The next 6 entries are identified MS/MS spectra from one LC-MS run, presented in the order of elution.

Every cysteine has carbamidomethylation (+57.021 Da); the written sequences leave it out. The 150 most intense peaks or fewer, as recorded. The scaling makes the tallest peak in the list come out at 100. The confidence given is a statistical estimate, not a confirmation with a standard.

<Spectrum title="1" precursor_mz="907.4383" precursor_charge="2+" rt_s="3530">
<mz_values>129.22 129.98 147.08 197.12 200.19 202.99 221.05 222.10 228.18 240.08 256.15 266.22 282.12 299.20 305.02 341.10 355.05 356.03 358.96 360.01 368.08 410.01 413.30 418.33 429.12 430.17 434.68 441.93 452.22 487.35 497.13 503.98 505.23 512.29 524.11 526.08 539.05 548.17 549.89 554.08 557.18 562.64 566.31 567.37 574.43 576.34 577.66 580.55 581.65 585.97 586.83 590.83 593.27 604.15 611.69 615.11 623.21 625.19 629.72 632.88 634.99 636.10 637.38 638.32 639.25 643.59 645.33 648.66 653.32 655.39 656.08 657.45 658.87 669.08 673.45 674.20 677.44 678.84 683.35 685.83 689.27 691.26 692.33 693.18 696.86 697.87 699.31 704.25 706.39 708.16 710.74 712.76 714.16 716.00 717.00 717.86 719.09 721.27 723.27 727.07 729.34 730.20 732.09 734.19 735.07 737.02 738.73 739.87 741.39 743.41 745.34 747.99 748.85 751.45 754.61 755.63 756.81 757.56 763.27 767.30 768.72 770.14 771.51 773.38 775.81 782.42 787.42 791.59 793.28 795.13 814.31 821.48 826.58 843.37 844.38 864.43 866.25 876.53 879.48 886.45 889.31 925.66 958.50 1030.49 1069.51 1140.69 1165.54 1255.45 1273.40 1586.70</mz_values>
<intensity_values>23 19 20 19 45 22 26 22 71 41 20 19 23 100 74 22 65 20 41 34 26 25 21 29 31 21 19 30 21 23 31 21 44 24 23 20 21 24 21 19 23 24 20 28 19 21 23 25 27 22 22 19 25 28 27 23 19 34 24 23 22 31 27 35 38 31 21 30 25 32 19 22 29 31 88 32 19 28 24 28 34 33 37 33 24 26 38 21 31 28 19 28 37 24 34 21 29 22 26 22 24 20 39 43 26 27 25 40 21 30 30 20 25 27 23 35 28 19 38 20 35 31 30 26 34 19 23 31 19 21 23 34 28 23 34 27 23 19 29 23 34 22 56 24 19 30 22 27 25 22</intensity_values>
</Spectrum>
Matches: {"NLAAGDDQANGNPASLTGK": "very strong"}
Intensity explained: 15%
Peak annotations:
147.08  y1
200.19  a2
228.18  b2
282.12  b3-NH3
299.20  b3
418.33  y4
505.23  y5
576.34  y6
639.25  b7-H2O
673.45  y7
767.30  b8-H2O
787.42  y8
844.38  y9
958.50  y10
1586.70  y17

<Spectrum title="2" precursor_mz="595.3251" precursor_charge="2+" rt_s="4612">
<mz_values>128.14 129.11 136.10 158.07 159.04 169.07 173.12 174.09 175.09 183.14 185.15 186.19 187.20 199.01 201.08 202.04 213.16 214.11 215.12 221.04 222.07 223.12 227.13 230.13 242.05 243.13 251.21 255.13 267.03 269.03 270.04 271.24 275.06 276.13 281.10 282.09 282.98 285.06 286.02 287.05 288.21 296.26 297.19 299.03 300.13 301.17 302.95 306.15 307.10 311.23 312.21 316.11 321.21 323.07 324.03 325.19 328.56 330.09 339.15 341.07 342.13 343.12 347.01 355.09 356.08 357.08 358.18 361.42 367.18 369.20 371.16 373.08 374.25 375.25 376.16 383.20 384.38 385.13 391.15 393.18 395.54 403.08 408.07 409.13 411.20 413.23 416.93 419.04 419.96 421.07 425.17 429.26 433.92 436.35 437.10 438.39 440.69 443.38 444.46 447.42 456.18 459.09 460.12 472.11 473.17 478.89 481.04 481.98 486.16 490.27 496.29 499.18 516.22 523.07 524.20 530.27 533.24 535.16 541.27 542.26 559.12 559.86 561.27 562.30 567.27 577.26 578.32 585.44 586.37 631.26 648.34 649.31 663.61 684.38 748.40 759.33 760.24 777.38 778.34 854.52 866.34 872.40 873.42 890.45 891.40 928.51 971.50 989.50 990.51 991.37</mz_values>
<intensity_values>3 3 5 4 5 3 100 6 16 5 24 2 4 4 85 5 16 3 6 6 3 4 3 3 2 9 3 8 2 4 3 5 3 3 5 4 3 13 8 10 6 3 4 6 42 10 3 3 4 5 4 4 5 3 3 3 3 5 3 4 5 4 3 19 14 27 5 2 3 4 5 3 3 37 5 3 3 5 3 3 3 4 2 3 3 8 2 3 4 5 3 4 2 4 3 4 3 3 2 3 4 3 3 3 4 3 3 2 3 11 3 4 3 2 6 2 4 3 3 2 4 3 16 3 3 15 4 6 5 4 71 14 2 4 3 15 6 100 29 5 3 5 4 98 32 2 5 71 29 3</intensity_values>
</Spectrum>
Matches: {"SIVLESADSLR": "very strong"}
Intensity explained: 58%
Peak annotations:
173.12  a2
175.09  y1
183.14  b2-H2O
201.08  b2
300.13  b3
375.25  y3
376.16  y3 iso1
413.23  b4
490.27  y4
561.27  y5
562.30  y5 iso1
648.34  y6
649.31  y6 iso1
759.33  y7-H2O
777.38  y7
778.34  y7 iso1
872.40  y8-H2O
890.45  y8
891.40  y8 iso1
971.50  y9-H2O
989.50  y9
990.51  y9 iso1

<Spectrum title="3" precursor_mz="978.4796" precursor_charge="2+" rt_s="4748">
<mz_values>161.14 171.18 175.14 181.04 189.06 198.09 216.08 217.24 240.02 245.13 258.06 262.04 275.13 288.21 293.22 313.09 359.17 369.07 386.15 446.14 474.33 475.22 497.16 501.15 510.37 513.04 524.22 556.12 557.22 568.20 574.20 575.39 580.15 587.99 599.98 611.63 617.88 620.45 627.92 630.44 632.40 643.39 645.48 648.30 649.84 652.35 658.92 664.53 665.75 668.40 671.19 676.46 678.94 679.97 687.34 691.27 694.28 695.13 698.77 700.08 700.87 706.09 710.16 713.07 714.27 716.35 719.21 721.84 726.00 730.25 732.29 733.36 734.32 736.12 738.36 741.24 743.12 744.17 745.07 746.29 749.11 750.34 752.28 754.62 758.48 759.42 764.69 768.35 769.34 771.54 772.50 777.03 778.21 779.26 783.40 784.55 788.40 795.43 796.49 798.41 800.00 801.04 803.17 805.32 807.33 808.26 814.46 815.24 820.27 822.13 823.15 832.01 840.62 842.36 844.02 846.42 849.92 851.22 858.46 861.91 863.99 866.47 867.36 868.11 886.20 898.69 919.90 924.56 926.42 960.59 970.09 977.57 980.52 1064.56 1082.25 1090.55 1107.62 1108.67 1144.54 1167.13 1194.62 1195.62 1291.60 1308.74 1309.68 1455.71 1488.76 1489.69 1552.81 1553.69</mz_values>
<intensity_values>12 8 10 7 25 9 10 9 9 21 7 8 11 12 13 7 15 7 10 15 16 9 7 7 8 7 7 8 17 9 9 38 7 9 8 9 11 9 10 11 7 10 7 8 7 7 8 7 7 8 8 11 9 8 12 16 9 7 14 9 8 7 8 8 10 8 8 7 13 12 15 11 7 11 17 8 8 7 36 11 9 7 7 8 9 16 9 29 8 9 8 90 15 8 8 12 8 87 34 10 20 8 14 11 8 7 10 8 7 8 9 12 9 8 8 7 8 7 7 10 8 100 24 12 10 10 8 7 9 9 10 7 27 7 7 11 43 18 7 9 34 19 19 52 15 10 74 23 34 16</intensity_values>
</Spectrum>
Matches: {"TSSQPM(ox)NSQLAGYTSVIR": "very strong"}
Intensity explained: 37%
Peak annotations:
161.14  a2
171.18  b2-H2O
175.14  y1
189.06  b2
258.06  b3-H2O
288.21  y2
386.15  b4-H2O
474.33  y4
501.15  b5
575.39  y5
648.30  b6
738.36  y6
777.03  y14++
795.43  y7
796.49  y7 iso1
866.47  y8
867.36  y8 iso1
1090.55  b10 or y10-NH3
1107.62  y10
1108.67  y10 iso1
1144.54  b11-NH3
1194.62  y11
1195.62  y11 iso1
1308.74  y12
1309.68  y12 iso1
1455.71  y13
1552.81  y14
1553.69  y14 iso1

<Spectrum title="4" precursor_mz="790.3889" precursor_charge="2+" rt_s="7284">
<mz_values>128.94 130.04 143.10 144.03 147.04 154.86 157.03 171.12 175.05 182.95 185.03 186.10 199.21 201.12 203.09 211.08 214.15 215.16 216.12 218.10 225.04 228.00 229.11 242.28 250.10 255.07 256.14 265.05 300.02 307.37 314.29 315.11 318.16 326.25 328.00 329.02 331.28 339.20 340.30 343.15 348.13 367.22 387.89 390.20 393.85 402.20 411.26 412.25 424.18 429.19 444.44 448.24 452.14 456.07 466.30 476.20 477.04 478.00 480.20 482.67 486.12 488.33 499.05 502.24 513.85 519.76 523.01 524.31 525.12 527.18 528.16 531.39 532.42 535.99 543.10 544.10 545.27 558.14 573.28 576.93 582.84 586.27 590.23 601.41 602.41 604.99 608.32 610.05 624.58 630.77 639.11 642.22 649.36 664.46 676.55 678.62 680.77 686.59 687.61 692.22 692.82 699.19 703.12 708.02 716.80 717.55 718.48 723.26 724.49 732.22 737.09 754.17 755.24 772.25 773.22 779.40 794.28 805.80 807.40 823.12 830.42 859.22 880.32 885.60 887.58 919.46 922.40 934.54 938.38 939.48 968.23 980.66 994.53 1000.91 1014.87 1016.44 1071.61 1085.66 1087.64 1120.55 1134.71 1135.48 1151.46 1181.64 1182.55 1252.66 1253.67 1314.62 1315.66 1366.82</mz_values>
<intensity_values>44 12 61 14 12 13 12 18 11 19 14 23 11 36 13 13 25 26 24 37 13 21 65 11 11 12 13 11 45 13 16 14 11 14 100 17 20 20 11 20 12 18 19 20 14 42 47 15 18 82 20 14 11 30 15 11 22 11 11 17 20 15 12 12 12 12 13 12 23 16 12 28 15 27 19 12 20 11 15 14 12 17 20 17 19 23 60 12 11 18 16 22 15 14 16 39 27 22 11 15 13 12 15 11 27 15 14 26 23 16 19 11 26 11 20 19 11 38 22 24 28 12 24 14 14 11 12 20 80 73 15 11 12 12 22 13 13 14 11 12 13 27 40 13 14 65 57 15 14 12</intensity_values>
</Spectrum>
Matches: {"(ac)-GEVTNVMEFEAIAK": "very strong"}
Intensity explained: 32%
Peak annotations:
128.94  y1-H2O
147.04  y1
201.12  a2
211.08  b2-H2O
218.10  y2
229.11  b2
300.02  a3
328.00  b3
331.28  y3
402.20  y4
411.26  b4-H2O
412.25  b4-H2O iso1
429.19  b4
525.12  b5-H2O
531.39  y5
543.10  b5
642.22  b6
678.62  y6
755.24  b7-H2O
773.22  b7
807.40  y7
938.38  y8
1151.46  y10
1252.66  y11
1253.67  y11 iso1

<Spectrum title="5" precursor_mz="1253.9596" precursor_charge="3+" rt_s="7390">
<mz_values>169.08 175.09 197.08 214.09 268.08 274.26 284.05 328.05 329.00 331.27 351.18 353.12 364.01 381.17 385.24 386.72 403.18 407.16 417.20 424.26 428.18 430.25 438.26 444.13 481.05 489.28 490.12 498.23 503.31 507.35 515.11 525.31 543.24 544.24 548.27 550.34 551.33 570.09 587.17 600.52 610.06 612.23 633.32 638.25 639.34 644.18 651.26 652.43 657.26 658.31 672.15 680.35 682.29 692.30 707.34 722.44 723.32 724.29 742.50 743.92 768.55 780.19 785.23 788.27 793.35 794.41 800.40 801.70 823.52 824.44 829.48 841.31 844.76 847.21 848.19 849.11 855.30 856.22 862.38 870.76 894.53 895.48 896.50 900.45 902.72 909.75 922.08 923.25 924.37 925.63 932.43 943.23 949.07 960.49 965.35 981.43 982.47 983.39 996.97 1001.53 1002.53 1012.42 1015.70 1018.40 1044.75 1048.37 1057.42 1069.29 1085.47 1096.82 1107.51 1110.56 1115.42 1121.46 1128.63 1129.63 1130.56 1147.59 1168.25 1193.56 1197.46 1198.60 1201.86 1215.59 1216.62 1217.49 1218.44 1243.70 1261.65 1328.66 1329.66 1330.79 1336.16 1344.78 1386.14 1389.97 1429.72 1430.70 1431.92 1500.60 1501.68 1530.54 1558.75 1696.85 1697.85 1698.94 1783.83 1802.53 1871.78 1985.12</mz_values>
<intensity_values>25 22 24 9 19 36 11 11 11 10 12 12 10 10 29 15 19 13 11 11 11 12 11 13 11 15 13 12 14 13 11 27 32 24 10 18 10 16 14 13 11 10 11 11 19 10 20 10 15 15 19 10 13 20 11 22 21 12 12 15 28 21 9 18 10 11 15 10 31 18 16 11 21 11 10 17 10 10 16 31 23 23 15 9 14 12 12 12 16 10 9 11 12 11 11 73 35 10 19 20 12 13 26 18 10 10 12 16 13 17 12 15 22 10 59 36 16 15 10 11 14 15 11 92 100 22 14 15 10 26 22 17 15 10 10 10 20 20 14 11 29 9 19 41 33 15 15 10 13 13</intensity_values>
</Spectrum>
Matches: {"ISQDVNTNSSTIENATTLSSPVATLSFSATATFEVR": "very strong"}
Intensity explained: 38%
Peak annotations:
175.09  y1
274.26  y2
385.24  y3-H2O
403.18  y3
444.13  b4
543.24  b5
550.34  y4
633.32  y5-H2O
639.34  b6-H2O
651.26  y5
652.43  y5 iso1
657.26  b6
722.44  y6
823.52  y7
824.44  y7 iso1
894.53  y8
981.43  y9
982.47  y9 iso1
1110.56  y10-H2O
1128.63  y10
1129.63  y10 iso1
1147.59  b11
1198.60  y11-NH3
1215.59  y11
1216.62  b24++
1328.66  y12
1329.66  y12 iso1
1429.72  y13
1430.70  y13 iso1
1501.68  y29++
1696.85  y16
1697.85  y16 iso1
1783.83  y17

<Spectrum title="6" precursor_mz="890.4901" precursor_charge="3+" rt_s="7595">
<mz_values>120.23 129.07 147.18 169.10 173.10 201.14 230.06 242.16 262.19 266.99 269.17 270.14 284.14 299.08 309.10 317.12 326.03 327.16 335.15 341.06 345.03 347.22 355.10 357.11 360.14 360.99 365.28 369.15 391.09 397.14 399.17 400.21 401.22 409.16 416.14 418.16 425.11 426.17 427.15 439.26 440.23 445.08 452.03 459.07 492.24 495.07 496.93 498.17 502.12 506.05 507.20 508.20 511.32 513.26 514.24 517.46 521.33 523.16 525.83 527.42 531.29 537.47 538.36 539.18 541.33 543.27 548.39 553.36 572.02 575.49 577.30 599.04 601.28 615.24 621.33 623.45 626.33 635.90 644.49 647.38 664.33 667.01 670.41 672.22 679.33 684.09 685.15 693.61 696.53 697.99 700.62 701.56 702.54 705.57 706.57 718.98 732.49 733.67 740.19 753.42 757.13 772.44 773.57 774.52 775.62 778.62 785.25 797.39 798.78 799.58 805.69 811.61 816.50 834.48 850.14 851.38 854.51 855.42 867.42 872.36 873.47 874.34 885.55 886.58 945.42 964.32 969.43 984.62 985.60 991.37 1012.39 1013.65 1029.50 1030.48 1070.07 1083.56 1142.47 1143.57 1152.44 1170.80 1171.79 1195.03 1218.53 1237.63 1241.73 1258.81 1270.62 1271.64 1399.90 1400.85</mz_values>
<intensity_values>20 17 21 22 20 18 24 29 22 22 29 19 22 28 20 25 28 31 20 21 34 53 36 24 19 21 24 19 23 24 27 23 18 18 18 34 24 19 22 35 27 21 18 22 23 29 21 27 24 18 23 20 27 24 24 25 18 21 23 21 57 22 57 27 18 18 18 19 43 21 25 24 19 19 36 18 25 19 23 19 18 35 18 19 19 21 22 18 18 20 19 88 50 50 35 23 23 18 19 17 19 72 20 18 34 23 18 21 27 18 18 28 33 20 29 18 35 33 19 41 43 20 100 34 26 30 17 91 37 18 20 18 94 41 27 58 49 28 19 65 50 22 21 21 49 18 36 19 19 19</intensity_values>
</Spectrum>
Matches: {"TSHLVFNDDIQGTASVVLAGLIASLK": "very strong"}
Intensity explained: 38%
Peak annotations:
129.07  y1-H2O
147.18  y1
242.16  y2-H2O
326.03  b3
347.22  y3
418.16  y4
439.26  b4
531.29  y5
538.36  b5
539.18  b5 iso1
572.02  b10++
621.33  y13++
635.90  b11++
644.49  y6
664.33  b12++
700.62  y15++
701.56  y7
702.54  y7 iso1
772.44  y8
773.57  y8 iso1
885.55  y9
886.58  y9 iso1
984.62  y10
985.60  y10 iso1
1012.39  b9-NH3
1013.65  b20++
1029.50  b9
1030.48  b9 iso1
1070.07  b21++
1083.56  y11
1142.47  b10
1143.57  b10 iso1
1170.80  y12
1171.79  y12 iso1
1241.73  y13
1270.62  b11
1271.64  b11 iso1
1399.90  y15
1400.85  y15 iso1

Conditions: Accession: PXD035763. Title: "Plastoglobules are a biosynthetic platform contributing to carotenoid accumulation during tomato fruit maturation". Species sampled: Solanum lycopersicum. Digestion of the proteins employed trypsin. Instrument for these spectra: Orbitrap Exploris 480. The fragment scans are low resolution (about ±0.5 m/z).